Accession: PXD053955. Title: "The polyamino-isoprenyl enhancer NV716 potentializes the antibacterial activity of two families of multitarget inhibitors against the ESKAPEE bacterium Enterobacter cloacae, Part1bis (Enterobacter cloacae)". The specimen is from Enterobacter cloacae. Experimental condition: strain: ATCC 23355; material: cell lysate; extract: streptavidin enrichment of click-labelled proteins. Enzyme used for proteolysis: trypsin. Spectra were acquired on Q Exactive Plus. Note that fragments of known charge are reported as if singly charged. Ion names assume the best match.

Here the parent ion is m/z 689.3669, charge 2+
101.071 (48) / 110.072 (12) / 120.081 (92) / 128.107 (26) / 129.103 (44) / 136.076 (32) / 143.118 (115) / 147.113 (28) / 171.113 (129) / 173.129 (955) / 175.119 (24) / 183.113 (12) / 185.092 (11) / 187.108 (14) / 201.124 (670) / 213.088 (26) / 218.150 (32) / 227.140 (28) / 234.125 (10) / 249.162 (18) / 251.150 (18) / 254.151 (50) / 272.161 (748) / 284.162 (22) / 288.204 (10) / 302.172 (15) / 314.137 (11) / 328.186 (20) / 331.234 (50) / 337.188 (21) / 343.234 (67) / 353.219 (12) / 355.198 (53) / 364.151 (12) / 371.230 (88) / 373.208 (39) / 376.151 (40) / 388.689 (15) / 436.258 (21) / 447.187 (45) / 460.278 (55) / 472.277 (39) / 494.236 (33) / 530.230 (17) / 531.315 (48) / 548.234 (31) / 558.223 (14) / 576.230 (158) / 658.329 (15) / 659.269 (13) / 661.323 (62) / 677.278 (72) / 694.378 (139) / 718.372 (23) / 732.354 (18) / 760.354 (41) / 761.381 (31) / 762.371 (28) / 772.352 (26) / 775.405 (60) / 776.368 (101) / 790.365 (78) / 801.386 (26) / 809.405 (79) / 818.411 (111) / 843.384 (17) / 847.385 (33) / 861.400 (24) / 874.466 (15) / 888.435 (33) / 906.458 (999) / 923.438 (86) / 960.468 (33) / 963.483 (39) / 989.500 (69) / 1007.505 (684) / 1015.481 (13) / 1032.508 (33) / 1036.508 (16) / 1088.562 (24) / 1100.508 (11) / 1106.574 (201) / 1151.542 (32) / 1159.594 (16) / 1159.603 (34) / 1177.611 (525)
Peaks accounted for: {"147.113": "y1", "218.150": "y2", "331.234": "y3", "460.278": "y4", "531.315": "y5", "694.378": "y6", "809.405": "y7", "906.458": "y8", "1007.505": "y9", "1106.574": "y10", "1177.611": "y11", "201.124": "b2", "272.161": "b3", "371.230": "b4", "472.277": "b5", "129.103": "y1-H2O", "989.500": "y9-H2O", "1088.562": "y10-H2O", "1159.603": "y11-H2O", "183.113": "b2-H2O", "254.151": "b3-H2O", "353.219": "b4-H2O", "173.129": "a2", "343.234": "a4", "143.118": "int(VA-CO)", "171.113": "int(VA)", "185.092": "int(PD-CO)", "213.088": "int(PD)", "314.137": "int(TPD)", "364.151": "int(YAE)", "376.151": "int(PDY)", "447.187": "int(PDYA)", "576.230": "int(PDYAE)", "136.076": "immonium Y"}
Plausible peptides:
- TVAVTPDYAEIAK (confidence 99%)
PTMs: none | Precursor mass error: +0.4 ppm | Matched intensity: 78% | Bond coverage: 11 of 12 | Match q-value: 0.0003 | Observed mass: 1376.719 Da | Stretches of unproven order: T1-V2